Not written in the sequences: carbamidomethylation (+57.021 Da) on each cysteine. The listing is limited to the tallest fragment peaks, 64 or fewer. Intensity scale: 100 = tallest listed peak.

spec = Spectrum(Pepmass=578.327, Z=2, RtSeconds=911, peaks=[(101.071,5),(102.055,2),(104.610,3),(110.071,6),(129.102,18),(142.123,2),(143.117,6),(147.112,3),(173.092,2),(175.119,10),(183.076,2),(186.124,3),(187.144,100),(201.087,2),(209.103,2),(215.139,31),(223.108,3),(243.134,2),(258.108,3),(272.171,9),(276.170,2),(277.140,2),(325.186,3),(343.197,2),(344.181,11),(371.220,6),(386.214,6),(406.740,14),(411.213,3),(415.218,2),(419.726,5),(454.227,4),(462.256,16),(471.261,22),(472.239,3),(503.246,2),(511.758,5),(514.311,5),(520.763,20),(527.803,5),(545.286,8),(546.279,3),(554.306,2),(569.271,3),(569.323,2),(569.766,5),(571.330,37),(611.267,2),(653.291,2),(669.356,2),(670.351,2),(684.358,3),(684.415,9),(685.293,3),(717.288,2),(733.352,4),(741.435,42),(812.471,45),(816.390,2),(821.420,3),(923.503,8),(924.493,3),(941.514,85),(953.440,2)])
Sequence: TIEAGIGKNPR (confidence 99%)
Mods: none
Theoretical neutral mass: 1154.6408 Da
Share of listed intensity explained: 78%
Protein match: Rho GTPase-activating protein 5 (ARHGAP5, Q13017)
Observed mass: 1154.639 Da
Order taken from the database: none
Assigned peaks:
| m/z | ion |
|---|---|
| 175.119 | y(1) |
| 272.171 | y(2) |
| 386.214 | y(3) |
| 514.311 | y(4) |
| 571.330 | y(5) |
| 684.415 | y(6) |
| 741.435 | y(7) |
| 371.220 | y(7) 2+ |
| 812.471 | y(8) |
| 406.740 | y(8) 2+ |
| 941.514 | y(9) |
| 471.261 | y(9) 2+ |
| 527.803 | y(10) 2+ |
| 215.139 | b(2) |
| 344.181 | b(3) |
| 415.218 | b(4) |
| 472.239 | b(5) |
| 554.306 | y(5)-NH3 |
| 923.503 | y(9)-H2O |
| 924.493 | y(9)-NH3 |
| 462.256 | y(9)-H2O 2+ |
| 454.227 | b(5)-H2O |
| 187.144 | a(2) |
| 569.323 | precursor-H2O 2+ |
| 173.092 | internal EA-CO |
| 183.076 | internal EA-H2O |
| 186.124 | internal GK |
| 201.087 | internal EA |
| 243.134 | internal IE |
| 258.108 | internal EAG |
| 102.055 | Imm-E |

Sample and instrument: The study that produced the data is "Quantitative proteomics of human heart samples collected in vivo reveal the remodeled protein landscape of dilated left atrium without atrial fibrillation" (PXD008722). Sample: Homo sapiens. The proteins underwent trypsin digestion. Instrument: Q Exactive; fragmentation: HCD.